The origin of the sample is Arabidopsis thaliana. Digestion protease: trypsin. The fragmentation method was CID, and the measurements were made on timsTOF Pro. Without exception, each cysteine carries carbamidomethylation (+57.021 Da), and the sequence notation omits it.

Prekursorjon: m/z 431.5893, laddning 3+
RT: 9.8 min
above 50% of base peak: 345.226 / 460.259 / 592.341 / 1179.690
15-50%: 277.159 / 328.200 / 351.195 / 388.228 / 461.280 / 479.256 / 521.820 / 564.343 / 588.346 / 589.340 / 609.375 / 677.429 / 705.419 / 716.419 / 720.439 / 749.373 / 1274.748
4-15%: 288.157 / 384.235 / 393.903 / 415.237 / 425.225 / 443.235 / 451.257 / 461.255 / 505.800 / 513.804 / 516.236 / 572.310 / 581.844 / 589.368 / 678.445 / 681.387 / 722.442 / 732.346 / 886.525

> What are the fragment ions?
b5-NH3++	288.157
y3-NH3+	328.200
y3+	345.226
HRG internal	351.195
y10+++	393.903
y4-NH3+	443.235
y4+	460.259
HRGQ internal	479.256
y9++	521.820
a5+	564.343
b5+	592.341
a6+	677.429
b6+	705.419
y8+	886.525
y10+	1179.690

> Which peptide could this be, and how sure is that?
LHRGQLKN[+0.9840]GLR
Estimated probability: 0.99
Competing matches: n/a